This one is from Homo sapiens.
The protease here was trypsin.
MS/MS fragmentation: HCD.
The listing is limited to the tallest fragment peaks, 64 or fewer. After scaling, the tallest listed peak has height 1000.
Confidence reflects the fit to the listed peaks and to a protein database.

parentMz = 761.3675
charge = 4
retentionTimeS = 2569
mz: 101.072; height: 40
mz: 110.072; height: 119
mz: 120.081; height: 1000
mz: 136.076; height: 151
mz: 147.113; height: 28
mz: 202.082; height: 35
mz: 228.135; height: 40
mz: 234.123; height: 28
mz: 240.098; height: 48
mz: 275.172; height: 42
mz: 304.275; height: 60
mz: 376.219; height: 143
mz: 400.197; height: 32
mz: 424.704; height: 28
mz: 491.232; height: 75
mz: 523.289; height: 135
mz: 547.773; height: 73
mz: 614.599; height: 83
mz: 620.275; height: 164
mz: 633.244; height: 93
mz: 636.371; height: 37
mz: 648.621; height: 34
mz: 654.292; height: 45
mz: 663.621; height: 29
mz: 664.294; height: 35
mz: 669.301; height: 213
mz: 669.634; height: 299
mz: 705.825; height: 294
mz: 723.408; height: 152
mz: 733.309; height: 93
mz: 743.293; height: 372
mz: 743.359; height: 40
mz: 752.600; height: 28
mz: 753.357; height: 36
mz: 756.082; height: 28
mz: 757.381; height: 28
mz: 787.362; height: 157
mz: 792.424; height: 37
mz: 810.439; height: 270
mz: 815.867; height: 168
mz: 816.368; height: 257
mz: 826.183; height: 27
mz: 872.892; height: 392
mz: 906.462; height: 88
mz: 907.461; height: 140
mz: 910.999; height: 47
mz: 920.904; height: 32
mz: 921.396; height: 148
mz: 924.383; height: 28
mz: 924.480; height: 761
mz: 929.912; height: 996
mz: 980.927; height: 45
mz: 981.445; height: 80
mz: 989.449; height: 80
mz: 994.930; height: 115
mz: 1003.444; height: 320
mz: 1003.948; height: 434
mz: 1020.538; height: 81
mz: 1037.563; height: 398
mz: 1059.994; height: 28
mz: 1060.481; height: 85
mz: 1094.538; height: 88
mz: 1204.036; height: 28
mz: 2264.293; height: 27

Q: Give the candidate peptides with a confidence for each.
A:
1. ISC[Carbamidomethyl]RPETHISNDYGNNFLNSSLFTQK - near certain, 99%

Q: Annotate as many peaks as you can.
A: 101.07 [imm(Q)], 110.07 [imm(H)], 120.08 [imm(F)], 136.08 [imm(Y)], 147.11 [y1+], 202.08 [int. SN], 228.14 [int. LN], 275.17 [y2+], 376.22 [y3+], 491.23 [b8++], 523.29 [y4+], 547.77 [b9++], 620.28 [b16+++], 636.37 [y5+], 669.30 [b17+++], 669.63 [b17+++ isotope], 705.83 [b12++], 723.41 [y6+], 743.36 [b6+], 787.36 [b13++], 792.42 [y7-H2O+], 810.44 [y7+], 815.87 [b14++], 816.37 [b14++ isotope], 872.89 [b15++], 906.46 [y8-H2O+], 907.46 [y8-NH3+], 920.90 [b16-H2O++], 921.40 [b16-NH3++], 924.48 [y8+], 929.91 [b16++], 981.45 [b8+], 994.93 [b17-NH3++], 1003.44 [b17++], 1003.95 [b17++ isotope], 1020.54 [y9-NH3+], 1037.56 [y9+], 1059.99 [b18++], 1094.54 [b9+], 1204.04 [b21++]

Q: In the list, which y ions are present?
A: y1, y2, y3, y4, y5, y6, y7, y8 and y9.

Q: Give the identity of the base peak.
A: m/z 120.081 is labelled imm(F), which refers to the immonium ion of phenylalanine.

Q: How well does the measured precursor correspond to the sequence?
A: Using the theoretical m/z of 761.3648, one obtains an error of +3.5 ppm.